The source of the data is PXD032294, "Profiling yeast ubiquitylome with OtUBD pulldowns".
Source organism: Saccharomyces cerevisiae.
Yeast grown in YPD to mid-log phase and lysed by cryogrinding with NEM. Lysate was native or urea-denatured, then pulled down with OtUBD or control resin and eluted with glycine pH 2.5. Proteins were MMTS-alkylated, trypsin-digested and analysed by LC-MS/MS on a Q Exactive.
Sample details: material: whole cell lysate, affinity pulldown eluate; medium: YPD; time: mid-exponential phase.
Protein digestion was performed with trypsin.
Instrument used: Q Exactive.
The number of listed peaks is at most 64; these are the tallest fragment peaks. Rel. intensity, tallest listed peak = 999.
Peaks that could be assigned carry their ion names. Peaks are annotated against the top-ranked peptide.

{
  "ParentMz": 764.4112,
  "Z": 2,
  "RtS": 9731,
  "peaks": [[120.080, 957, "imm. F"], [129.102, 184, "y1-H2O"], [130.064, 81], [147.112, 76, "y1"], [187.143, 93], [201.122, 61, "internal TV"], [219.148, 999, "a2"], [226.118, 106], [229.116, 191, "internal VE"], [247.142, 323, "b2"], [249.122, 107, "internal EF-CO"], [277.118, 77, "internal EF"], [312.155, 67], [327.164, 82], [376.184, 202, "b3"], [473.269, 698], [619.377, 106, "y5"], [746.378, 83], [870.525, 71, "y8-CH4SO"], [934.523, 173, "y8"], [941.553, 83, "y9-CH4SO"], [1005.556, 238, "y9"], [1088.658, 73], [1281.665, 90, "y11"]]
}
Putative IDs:
1) FVEFADTVLM(ox)VLK (confidence 99%)
Mods: oxidation on M10
Molecular formula: C72H114N14O20S
Calculated mass: 1526.8055 Da
Precursor error: +1.6 ppm
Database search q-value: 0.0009
Protein match: Fatty acid elongase 1 (ELO1, P39540)
Position in protein: 152-164
Protein's organism: Saccharomyces cerevisiae
Precursor neutral mass: 1526.808 Da
Residues the ladder does not order: F1-V2, D6-V8, L9-L12